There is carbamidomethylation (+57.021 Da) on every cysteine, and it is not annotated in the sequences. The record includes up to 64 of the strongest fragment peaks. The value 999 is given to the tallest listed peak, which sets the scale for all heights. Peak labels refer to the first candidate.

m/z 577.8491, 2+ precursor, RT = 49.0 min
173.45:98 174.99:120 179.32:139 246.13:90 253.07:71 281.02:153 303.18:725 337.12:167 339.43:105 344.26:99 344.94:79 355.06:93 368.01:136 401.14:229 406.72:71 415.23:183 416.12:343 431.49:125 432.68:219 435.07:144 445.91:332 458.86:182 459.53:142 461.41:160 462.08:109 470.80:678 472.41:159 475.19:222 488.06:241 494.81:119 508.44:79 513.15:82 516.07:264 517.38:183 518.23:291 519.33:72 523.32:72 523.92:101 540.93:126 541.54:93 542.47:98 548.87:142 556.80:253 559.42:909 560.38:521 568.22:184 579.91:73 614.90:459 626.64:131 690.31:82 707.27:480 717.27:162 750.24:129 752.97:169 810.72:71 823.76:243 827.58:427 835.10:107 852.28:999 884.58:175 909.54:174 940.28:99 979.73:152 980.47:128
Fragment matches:
y1 +R: 174.99
y2 +A: 246.13
y3 +G: 303.18
y4 +L: 416.12
y8: 827.58
y9^2 +L: 470.80
b5: 513.15
b8 +LLL: 852.28
b9 +G: 909.54
b10 +A: 980.47
y8-NH3: 810.72
Best match: DVLGQLLLGAR (0.99)
Modifications: none
Elemental formula: C51H91N15O15
Explained intensity: 29%
Protein match: Peptide/nickel transport system permease protein (C8U37_12621, A0A2T5IAF1)
Residues whose order the peaks leave open: D1-V2, G4-Q5

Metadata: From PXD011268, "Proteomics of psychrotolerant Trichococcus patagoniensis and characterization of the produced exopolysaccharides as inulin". The biological material was derived from Trichococcus patagoniensis. Sample details: strain: DSM 18806T; material: cells; treatment: growth at 30 °C; extract: French press lysate, in-gel tryptic digest; fraction: gel slice c. The proteins had been digested by trypsin. MS/MS on LTQ Orbitrap, fragmentation by CID. The fragment scans are low resolution (about ±0.5 m/z).